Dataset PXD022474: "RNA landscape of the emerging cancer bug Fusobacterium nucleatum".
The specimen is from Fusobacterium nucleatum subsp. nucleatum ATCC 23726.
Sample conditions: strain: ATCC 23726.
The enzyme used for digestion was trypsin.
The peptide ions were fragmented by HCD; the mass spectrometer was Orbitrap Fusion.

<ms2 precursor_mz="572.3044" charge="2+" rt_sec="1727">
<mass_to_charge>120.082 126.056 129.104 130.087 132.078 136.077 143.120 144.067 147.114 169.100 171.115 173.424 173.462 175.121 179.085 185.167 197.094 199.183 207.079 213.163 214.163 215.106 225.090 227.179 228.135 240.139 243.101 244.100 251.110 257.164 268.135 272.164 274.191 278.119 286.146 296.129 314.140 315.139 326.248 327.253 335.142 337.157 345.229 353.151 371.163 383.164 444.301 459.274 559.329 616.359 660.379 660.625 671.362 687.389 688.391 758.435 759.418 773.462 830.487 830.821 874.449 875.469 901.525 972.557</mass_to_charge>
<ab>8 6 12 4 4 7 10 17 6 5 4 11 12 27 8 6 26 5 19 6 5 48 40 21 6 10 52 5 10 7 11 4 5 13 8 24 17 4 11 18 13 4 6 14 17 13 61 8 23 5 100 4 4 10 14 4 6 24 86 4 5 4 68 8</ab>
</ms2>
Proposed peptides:
- (ac)-EAAGITDGLVR	favoured
Measured neutral mass: 1142.594 Da
Fragment matches:
143.120  internal GI-CO
144.067  a1+
171.115  internal GI
175.121  y1+
185.167  internal LV-CO
213.163  internal LV
215.106  a2+
225.090  b2-H2O+
243.101  b2+
257.164  y2-NH3+
272.164  internal GIT
274.191  y2+
286.146  a3+
296.129  b3-H2O+
314.140  b3+
353.151  b4-H2O+
371.163  b4+
444.301  y4+
559.329  y5+
660.379  y6+
773.462  y7+
830.487  y8+
901.525  y9+
972.557  y10+